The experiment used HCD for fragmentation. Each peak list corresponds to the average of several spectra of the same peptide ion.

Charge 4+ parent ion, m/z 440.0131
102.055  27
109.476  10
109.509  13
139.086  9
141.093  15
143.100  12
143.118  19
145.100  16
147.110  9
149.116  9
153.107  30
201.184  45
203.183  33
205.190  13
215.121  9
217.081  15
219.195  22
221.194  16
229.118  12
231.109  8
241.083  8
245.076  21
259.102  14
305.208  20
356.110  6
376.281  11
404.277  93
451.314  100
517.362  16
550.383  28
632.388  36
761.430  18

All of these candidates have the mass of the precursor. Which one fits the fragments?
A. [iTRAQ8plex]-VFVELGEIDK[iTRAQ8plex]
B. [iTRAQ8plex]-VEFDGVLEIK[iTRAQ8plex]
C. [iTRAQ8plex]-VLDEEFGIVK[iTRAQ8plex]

The peptide is [iTRAQ8plex]-VLDEEFGIVK[iTRAQ8plex] (C). Looking at matched b and y ions, we get 2 for A, 2 for B and 6 for C.

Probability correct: 0.99
Fragment assignments:
* 102.055 = E immonium
* 217.081 = internal DE-CO
* 229.118 = internal LD
* 245.076 = internal DE
* 305.208 = whole tag
* 376.281 = a(1)
* 404.277 = b(1)
* 451.314 = y(1)
* 517.362 = b(2)
* 550.383 = y(2)
* 632.388 = b(3)
* 761.430 = b(4)